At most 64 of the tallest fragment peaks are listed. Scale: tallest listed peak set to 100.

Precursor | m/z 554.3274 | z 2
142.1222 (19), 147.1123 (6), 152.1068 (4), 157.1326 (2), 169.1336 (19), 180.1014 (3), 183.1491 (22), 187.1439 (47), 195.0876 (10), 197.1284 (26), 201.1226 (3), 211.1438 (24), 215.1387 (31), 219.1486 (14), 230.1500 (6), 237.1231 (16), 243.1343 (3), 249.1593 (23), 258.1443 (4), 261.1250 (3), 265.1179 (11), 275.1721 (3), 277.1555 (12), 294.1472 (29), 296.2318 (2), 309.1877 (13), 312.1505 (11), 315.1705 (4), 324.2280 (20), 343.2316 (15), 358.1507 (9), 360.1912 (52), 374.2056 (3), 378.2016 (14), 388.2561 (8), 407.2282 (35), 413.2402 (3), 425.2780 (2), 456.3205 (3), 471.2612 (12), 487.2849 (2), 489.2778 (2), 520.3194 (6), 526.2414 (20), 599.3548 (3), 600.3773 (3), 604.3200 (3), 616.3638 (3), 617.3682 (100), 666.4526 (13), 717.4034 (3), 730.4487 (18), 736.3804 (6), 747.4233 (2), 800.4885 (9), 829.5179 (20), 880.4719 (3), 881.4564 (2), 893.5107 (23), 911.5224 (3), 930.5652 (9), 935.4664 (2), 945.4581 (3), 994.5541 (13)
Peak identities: 147.1123 (y1), 183.1491 (int. LP-CO), 187.1439 (a2), 197.1284 (b2-H2O), 211.1438 (int. LP), 215.1387 (b2), 230.1500 (y2-CH4SO), 237.1231 (int. TY-CO), 249.1593 (int. YL-CO), 261.1250 (int. IM(+15.99)), 265.1179 (int. TY), 277.1555 (int. YL), 294.1472 (y2), 309.1877 (y5^2+), 324.2280 (int. LPI), 343.2316 (y3-CH4SO), 360.1912 (b3-H2O), 374.2056 (int. YLP), 378.2016 (b3), 407.2282 (y3), 471.2612 (int. PIIM(+15.99)), 520.3194 (y4), 617.3682 (y5), 666.4526 (y6-CH4SO), 730.4487 (y6), 829.5179 (y7-CH4SO), 893.5107 (y7), 930.5652 (y8-CH4SO), 994.5541 (y8)
Rank 1: ITYLPIIM(+15.99)K
Confidence: 99%
Calculated monoisotopic mass: 1106.6410 Da; Share of listed intensity explained: 76%; Bonds covered: 8 of 8; From protein: Dihydrolipoamide acetyltransferase component of pyruvate dehydrogenase complex (pdhC, Q6MPR6); Protein positions: 367-375; Species: Bdellovibrio bacteriovorus; Stretches of unproven order: none

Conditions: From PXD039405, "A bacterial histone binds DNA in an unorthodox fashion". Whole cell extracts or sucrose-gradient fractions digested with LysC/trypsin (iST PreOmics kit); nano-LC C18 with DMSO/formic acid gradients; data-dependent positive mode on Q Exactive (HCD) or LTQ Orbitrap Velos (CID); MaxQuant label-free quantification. Enzymatic digestion was performed using trypsin. Fragmentation used: HCD.